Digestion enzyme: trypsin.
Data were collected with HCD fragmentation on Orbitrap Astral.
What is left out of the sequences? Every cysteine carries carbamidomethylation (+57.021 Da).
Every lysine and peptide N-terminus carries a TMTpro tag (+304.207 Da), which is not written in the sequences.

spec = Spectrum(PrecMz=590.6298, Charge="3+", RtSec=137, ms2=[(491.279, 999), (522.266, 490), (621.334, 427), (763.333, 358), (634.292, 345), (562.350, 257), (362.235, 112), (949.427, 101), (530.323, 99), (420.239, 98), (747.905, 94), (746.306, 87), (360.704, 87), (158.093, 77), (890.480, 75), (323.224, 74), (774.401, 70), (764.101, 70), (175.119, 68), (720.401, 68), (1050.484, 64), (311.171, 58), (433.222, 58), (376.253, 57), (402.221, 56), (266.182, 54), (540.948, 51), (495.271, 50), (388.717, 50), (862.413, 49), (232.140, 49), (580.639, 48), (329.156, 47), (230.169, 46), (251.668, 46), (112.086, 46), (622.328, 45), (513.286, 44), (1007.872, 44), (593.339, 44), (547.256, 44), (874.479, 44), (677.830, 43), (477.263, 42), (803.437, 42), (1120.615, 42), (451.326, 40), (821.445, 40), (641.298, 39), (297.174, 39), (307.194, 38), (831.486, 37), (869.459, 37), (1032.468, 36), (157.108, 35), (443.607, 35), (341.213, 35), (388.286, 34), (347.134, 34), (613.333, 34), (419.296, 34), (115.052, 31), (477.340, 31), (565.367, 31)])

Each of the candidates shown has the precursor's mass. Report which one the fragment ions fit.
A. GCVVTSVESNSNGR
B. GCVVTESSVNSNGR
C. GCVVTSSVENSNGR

GCVVTSVESNSNGR, candidate A. Matched b and y ions stand at 14 for A, 11 for B and 12 for C.

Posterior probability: 0.99
Ion assignments:
175.119  y1
232.140  y2
433.222  y4
547.256  y5
634.292  y6
763.333  y7
862.413  y8
949.427  y9
1050.484  y10
362.235  b1
522.266  b2
621.334  b3
720.401  b4
821.445  b5
157.108  y1-H2O
158.093  y1-NH3
329.156  y3-NH3
746.306  y7-NH3
1032.468  y10-H2O
803.437  b5-H2O
890.480  b6-H2O
593.339  a3
112.086  immonium R-NH3